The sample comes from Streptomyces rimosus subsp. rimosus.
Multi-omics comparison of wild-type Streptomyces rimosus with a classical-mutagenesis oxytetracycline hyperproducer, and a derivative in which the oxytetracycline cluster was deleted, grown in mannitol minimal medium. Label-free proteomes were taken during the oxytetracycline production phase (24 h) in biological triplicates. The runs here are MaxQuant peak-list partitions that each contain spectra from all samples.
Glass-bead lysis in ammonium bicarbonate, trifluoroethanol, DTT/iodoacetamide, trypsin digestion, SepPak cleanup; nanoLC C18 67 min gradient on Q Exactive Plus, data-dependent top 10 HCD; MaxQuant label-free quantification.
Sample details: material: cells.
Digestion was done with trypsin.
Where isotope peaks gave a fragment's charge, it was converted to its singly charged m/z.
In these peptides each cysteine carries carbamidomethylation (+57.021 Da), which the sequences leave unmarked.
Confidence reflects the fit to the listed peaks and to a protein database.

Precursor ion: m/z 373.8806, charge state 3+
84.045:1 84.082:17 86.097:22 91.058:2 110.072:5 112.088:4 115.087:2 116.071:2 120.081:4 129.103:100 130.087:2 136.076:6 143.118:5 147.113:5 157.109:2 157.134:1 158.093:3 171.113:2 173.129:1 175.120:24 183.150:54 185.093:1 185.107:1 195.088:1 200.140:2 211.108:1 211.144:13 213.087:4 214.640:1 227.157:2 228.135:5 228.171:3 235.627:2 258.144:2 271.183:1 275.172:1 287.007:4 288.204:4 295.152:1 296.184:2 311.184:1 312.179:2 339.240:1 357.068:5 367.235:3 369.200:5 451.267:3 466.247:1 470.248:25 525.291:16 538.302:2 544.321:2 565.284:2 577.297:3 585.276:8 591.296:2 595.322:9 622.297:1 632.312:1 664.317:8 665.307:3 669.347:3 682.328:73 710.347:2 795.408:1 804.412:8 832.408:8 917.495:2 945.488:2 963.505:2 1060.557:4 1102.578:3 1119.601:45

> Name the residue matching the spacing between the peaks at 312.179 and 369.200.
Gap 57.021: glycine (G), residue mass 57.021.

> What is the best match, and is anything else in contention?
VKPIPDTGHR
Chance of being right: 98%

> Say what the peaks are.
84.082 [imm. K-NH3], 86.097 [imm. L/I], 110.072 [imm. H], 112.088 [imm. R-NH3], 157.109 [y1-H2O], 158.093 [y1-NH3], 175.120 [y1], 211.144 [b2-NH3], 228.171 [b2], 235.627 [y4++], 295.152 [y2-NH3], 312.179 [y2], 339.240 [int KPI], 369.200 [y3], 470.248 [y4], 585.276 [y5], 664.317 [y6-H2O], 665.307 [y6-NH3], 682.328 [y6], 795.408 [y7]